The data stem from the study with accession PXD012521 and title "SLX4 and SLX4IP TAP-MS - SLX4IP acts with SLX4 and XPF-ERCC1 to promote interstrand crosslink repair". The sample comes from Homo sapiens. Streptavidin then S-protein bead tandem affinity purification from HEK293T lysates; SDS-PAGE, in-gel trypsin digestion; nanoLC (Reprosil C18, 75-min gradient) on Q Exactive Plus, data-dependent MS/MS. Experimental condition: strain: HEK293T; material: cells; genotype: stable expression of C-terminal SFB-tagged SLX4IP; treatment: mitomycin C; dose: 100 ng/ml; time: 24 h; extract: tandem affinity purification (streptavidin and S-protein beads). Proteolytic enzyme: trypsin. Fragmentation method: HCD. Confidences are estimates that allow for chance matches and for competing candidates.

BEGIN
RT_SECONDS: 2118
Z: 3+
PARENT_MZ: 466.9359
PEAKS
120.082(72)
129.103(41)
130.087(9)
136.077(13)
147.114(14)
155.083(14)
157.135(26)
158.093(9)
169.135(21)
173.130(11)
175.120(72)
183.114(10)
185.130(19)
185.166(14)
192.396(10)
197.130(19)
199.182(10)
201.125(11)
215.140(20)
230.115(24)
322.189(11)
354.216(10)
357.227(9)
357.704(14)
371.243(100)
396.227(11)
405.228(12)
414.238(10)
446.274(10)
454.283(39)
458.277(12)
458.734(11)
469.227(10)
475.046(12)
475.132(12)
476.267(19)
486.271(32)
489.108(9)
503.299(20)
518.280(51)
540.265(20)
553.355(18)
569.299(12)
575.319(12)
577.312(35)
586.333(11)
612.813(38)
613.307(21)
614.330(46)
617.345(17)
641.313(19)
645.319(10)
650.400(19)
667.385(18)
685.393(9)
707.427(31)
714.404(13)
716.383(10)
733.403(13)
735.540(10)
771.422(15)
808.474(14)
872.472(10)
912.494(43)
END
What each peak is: y1 +R at 175.120; y3 +PV at 371.243; y4 +M(ox) at 518.280; y5 +V at 617.345; y6 +P at 714.404; y6++ at 357.704; y7 +G at 771.422; y8 +T at 872.472; b2 +LA at 185.130; b4 +TQ at 414.238; b7 +LTG at 685.393; y1-NH3 at 158.093; y3-NH3 at 354.216; y4-CH4SO at 454.283; y6-CH4SO at 650.400; y7-CH4SO at 707.427; y8-CH4SO at 808.474; b4-H2O at 396.227; b7-H2O at 667.385; a2 at 157.135
Suggested sequence: LATQLTGPVM(ox)PVR, 0.99
PTMs: oxidation on M10
Elemental formula: C61H107N17O18S
Theoretical neutral mass: 1397.7701 Da
Error: +11.3 ppm
Intensity explained: 38%
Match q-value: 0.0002
Protein match: Large ribosomal subunit protein eL13 (RPL13, P26373)
Protein positions: 146-158
Precursor neutral mass: 1397.786 Da
Probably co-isolated: RISEQFTAM(ox)FR (3+), giving y2 at 322.189; b3 at 357.227; y3 at 469.227; b4 at 486.271; y4 at 540.265; b5 at 614.330; y5 at 641.313